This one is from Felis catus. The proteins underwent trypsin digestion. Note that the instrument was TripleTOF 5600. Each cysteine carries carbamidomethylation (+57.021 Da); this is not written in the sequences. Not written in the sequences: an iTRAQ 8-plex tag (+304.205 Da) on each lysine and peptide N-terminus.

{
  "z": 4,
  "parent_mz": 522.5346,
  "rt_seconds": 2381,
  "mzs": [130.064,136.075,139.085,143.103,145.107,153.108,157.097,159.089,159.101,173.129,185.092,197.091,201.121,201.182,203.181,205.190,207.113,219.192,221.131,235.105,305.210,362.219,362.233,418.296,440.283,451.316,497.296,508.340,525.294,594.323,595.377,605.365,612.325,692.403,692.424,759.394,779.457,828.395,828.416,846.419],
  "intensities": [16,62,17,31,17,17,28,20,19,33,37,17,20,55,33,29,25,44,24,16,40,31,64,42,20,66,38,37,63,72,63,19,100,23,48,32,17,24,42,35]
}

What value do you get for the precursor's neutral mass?
The neutral mass is 2086.109 Da, from (m/z − 1.00728) × 4.

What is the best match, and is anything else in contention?
GYSFSLTTFSPSGK
Confidence: 0.99

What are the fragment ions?
612.325 -> b3 | 594.323 -> b3-H2O | 451.316 -> y1 | 362.233 -> b1 | 525.294 -> b2 | 595.377 -> y3 | 136.075 -> imm. Y | 692.424 -> y4 | 828.416 -> b5-H2O | 305.210 -> intact tag | 497.296 -> a2 | 508.340 -> y2 | 185.092 -> int. SP | 846.419 -> b5 | 173.129 -> int. SL-CO | 759.394 -> b4 | 157.097 -> int. SP-CO | 207.113 -> int. SF-CO | 201.121 -> int. SL | 779.457 -> y5 | 235.105 -> int. SF

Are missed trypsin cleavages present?
Zero.

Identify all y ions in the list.
y1, y2, y3, y4 and y5.